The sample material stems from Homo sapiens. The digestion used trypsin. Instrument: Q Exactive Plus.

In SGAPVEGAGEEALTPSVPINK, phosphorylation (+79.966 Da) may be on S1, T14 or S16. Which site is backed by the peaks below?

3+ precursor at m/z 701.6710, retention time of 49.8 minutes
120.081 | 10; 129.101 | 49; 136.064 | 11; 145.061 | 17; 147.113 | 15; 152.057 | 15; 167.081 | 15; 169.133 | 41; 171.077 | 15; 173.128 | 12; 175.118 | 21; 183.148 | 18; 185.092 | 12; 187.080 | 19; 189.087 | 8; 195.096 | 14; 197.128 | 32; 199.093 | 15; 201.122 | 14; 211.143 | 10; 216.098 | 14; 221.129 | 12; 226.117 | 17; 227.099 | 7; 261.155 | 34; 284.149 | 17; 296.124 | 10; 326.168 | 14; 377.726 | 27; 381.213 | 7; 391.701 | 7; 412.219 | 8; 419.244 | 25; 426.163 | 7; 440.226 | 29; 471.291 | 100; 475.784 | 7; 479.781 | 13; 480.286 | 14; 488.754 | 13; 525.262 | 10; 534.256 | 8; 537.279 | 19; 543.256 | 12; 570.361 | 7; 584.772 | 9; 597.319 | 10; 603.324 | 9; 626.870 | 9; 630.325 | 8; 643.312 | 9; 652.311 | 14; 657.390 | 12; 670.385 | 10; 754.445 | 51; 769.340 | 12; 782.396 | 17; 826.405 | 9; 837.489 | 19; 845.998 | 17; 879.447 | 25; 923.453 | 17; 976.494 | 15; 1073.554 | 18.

T14 fits y7²⁺ at 377.726, y6 at 657.390 and y7 at 754.445; the alternative, S16, fails to. Agreement with b2 at 145.061, b3 at 216.098 and b5 at 412.219 is found for T14 but not for S1. SGAPVEGAGEEALT(ph)PSVPINK, modified at T14.

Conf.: 99%
Peak assignments: 147.11 (y1); 261.16 (y2); 471.29 (y4); 570.36 (y5); 657.39 (y6); 754.45 (y7); 377.73 (y7²⁺); 145.06 (b2); 216.10 (b3); 412.22 (b5); 129.10 (y1-H2O); 837.49 (y8-H3PO4); 419.24 (y8-H3PO4²⁺); 475.78 (y9-H3PO4²⁺); 226.12 (internal GAP); 326.17 (internal PVE); 381.21 (internal PSVP)